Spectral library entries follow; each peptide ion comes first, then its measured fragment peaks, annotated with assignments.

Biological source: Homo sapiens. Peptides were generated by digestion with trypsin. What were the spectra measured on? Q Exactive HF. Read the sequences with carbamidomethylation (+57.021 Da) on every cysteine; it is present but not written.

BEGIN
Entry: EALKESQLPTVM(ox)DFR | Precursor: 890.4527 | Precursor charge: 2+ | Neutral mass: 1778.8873
|Peak m/z|Abundance|annotation|
|:---|:---|:---|
|129.102|57||
|130.065|10||
|136.076|9||
|138.055|15||
|170.060|7||
|175.119|10|y1|
|201.087|23|b2|
|242.187|18|internal LK|
|314.169|10|b3|
|322.187|62|y2|
|442.264|8|b4|
|520.256|4||
|529.307|4||
|553.299|21|b5-H2O|
|571.311|17|b5|
|584.248|7|y4|
|586.315|10||
|658.341|4|b6|
|699.400|8||
|733.865|9|y12++|
|786.393|8|b7|
|817.419|51|y14-NH3++|
|849.438|9||
|849.940|12||
|858.456|19|precursor-CH4SO++|
|881.421|100|y7|
|881.941|18|precursor-NH3++|
|899.486|20|b8|
|900.477|9||
|930.513|16||
|994.501|20|y8|
|1079.582|4|b10-H2O|
|1122.556|11|y9|
|1145.593|24|y10-CH4SO|
|1209.590|37|y10|
|1274.630|25|y11-CH4SO|
|1338.639|35|y11|
|1458.692|7|b13|
|1459.693|7|b13 M+1|
|1466.718|7|y12|
END
Conf.: almost certain, 99%

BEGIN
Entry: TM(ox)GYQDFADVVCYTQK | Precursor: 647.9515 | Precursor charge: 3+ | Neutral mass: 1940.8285
|Peak m/z|Abundance|annotation|
|:---|:---|:---|
|136.076|46|immonium Y|
|147.113|44|y1|
|173.129|20||
|183.149|95||
|187.108|20||
|207.113|36||
|211.144|74||
|235.107|21||
|258.145|31|y2-NH3|
|304.166|29||
|310.212|31||
|317.218|31||
|365.146|20||
|376.218|30|y3|
|403.236|21||
|430.302|34||
|437.187|22||
|518.271|22||
|532.287|24||
|539.282|36|y4|
|597.234|19|b5|
|621.394|20||
|661.843|21||
|692.428|30||
|699.312|96|y5|
|712.261|88|b6|
|713.248|23||
|766.923|25||
|798.383|100|y6|
|839.508|33||
|840.502|39||
|897.448|21|y7|
|1012.477|42|y8|
|1034.530|36||
|1035.530|59||
|1045.390|37|b9|
|1122.560|31||
|1222.615|23||
|1223.611|45||
|1322.680|32||
END
Conf.: almost certain, 99%

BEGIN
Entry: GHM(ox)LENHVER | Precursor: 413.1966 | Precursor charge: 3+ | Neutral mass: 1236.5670
|Peak m/z|Abundance|annotation|
|:---|:---|:---|
|86.097|72|immonium L/I|
|110.072|72|immonium H|
|120.081|6||
|122.072|9||
|129.102|10||
|136.076|7||
|150.066|11||
|167.093|52|a2|
|169.134|10||
|175.120|43|y1|
|178.061|47||
|195.088|100|b2|
|197.128|7||
|214.816|9||
|233.132|11||
|244.168|6||
|261.124|8||
|270.648|21|y4++|
|278.127|7|b3-CH4SO|
|304.163|38|y2|
|327.669|8|y5++|
|403.232|50|y3|
|490.252|8|y8-CH4SO++|
|522.249|6|y8++|
|540.289|10|y4|
|544.319|9||
|563.270|6||
|634.289|8||
|654.334|12|y5|
|783.373|19|y6|
END
Conf.: almost certain, 99%